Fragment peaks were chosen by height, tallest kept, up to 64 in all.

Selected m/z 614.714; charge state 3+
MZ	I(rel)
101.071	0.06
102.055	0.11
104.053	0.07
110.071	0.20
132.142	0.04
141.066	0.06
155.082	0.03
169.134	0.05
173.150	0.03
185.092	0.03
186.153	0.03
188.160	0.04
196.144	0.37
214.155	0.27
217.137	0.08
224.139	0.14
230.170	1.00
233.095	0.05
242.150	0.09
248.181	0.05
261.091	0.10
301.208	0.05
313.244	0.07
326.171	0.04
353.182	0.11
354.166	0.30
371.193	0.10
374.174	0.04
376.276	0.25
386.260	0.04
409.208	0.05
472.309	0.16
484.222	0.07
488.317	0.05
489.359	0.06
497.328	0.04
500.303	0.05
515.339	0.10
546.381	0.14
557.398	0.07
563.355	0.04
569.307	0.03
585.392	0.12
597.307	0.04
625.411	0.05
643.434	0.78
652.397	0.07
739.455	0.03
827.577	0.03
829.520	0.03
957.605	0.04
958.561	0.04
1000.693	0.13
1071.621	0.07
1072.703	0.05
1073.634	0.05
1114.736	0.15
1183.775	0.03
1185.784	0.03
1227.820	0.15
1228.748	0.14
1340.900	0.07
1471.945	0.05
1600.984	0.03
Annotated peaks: 376.28 (y1+ +K[+229.1629]), 489.36 (y2+ +L), 546.38 (y3+ +G), 643.43 (y4+ +P), 1000.69 (y5+ +K[+229.1629]), 1114.74 (y6+ +N), 1227.82 (y7+ +L), 1340.90 (y8+ +I), 1471.95 (y9+ +M), 1600.98 (y10+ +E), 242.15 (b2+ +QL), 371.19 (b3+ +E), 224.14 (b2-H2O+), 353.18 (b3-H2O+), 354.17 (b3-NH3+), 484.22 (b4-H2O+), 597.31 (b5-H2O+), 101.07 (a1+), 214.16 (a2+), 155.08 (int. PG), 233.10 (int. EM-CO), 261.09 (int. EM), 374.17 (int. LEM), 472.31 (int. NK[+229.1629]), 585.39 (int. LNK[+229.1629]), 102.06 (immonium E), 104.05 (immonium M), 230.17 (tag ion)
Candidate: QLEMILNK[+229.1629]PGLK[+229.1629]
Posterior probability: 99%
Alternatives: -
Modified residues: a TMT 6/10/11-plex tag on K8 and a TMT 6/10/11-plex tag on K12
Intensity explained: 67%
Order not fixed by the main ion series: Q1-L2

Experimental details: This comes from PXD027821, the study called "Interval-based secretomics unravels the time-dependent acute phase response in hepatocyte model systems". Organism: Homo sapiens. The sample: material: secretome (cell culture supernatant). enzyme=trypsin. For these measurements the instrument was Q Exactive.